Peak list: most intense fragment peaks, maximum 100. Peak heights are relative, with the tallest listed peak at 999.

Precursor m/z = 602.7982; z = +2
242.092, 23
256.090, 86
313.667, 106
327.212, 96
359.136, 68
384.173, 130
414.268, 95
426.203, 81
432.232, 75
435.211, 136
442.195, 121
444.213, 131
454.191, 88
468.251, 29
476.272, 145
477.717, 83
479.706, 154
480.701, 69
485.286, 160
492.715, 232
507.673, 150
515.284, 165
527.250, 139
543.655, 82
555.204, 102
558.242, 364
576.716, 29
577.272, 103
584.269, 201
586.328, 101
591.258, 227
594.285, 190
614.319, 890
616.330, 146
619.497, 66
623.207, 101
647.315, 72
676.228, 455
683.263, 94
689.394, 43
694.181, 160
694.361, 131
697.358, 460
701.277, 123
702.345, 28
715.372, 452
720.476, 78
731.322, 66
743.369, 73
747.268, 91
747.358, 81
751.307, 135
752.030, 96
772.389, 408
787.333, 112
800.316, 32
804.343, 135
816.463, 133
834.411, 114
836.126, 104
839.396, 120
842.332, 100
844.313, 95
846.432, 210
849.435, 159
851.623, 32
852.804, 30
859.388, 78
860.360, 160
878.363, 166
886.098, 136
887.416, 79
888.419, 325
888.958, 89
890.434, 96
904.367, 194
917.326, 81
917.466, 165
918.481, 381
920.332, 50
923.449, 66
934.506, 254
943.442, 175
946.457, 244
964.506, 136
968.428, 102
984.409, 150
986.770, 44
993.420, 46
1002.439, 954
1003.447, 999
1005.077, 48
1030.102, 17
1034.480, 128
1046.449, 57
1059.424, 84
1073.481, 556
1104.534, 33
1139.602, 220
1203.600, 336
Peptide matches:
* [+57.0215]-IRTGETGDDAL 90%
PTMs: carbamidomethylation on the N-terminus
Calculated mass: 1203.5731 Da
Precursor mass error: +7.2 ppm
Share of listed intensity explained: 40%
Stretches of unproven order: T3-G4
Peak annotations: 1003.447 (b9 iso1), 1002.439 (b9), 614.319 (b5), 1073.481 (b10), 697.358 (b6-H2O), 715.372 (b6), 772.389 (b7), 492.715 (b9-H2O++), 591.258 (y6), 594.285 (precursor-NH3++), 878.363 (y9), 485.286 (b4), 860.360 (y9-H2O), 435.211 (b8-H2O++), 444.213 (b8++), 1034.480 (y10), 586.328 (a5), 327.212 (b2), 887.416 (b8), 468.251 (b4-NH3)

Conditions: Proteolysis: trypsin. The spectra were recorded on timsTOF Pro.